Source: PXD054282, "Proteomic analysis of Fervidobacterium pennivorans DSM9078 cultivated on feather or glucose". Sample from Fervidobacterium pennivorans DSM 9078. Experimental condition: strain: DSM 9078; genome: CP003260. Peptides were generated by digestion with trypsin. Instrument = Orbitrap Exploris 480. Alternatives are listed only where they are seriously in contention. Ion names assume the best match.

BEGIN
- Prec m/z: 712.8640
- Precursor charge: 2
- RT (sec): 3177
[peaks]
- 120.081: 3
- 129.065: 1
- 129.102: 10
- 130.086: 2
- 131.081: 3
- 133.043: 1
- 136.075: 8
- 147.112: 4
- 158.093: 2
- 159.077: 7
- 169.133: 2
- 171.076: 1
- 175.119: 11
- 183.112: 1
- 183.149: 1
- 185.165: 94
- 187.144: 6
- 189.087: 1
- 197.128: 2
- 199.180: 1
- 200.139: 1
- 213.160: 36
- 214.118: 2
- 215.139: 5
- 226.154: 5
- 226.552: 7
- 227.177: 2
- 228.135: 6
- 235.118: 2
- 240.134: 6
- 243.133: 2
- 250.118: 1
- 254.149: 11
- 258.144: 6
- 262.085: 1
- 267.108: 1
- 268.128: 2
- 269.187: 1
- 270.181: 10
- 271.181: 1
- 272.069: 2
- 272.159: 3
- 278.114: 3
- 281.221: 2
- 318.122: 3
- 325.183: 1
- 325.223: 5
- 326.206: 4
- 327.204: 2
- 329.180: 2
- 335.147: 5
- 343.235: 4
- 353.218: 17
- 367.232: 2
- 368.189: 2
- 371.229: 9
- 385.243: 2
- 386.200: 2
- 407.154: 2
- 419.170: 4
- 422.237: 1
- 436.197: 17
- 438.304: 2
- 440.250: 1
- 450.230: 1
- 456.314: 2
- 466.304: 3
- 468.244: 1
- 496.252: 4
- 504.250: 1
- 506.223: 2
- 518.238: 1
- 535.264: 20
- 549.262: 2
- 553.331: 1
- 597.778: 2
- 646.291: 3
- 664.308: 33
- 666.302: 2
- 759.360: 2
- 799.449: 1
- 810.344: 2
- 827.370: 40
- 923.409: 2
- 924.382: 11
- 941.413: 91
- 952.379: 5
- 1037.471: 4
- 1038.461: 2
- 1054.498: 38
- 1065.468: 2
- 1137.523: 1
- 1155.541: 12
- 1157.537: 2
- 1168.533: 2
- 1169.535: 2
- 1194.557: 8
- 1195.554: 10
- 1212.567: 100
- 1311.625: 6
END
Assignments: {"y1 +R": 175.12, "y2 +C(+57.02)": 335.15, "y3 +T": 436.20, "y4 +V": 535.26, "y5 +E": 664.31, "y6 +Y": 827.37, "y7 +N": 941.41, "y8 +I": 1054.50, "y9 +T": 1155.54, "y10 +G": 1212.57, "y11 +V": 1311.63, "b2 +LV": 213.16, "b3 +G": 270.18, "b4 +T": 371.23, "y1-NH3": 158.09, "y2-NH3": 318.12, "y3-NH3": 419.17, "y4-NH3": 518.24, "y5-H2O": 646.29, "y6-NH3": 810.34, "y7-H2O": 923.41, "y7-NH3": 924.38, "y8-NH3": 1037.47, "y10-H2O": 1194.56, "y10-H2O++": 597.78, "b4-H2O": 353.22, "b5-H2O": 466.30, "a2": 185.17, "a4": 343.24, "internal-GT-CO": 131.08, "internal-GT": 159.08, "internal-TI-CO": 187.14, "internal-TI-H2O": 197.13, "internal-IN-CO": 200.14, "internal-TI": 215.14, "internal-IN": 228.14, "internal-VGT-H2O": 240.13, "internal-NY-CO": 250.12, "internal-GTI-H2O": 254.15, "internal-VGT": 258.14, "internal-TC(+57.02)": 262.09, "internal-GTI": 272.16, "internal-NY": 278.11, "internal-TIN": 329.18, "internal-GTIN": 386.20, "internal-NYE": 407.15, "internal-NYEV": 506.22, "immonium C(cam)": 133.04, "immonium Y": 136.08, "y10-H2O isotope": 1195.55}
Interpretation: LVGTINYEVTC(+57.02)R, 0.99
Mods: carbamidomethylation on C11
Error: +0.3 ppm
Explained intensity: 85%
Bond coverage: 11 of 11
Source protein: Alanine racemase (Ferpe_1270, H9UCV7)
Location: 339-350
Taxon: Fervidobacterium pennivorans
Order not shown by the fragments: none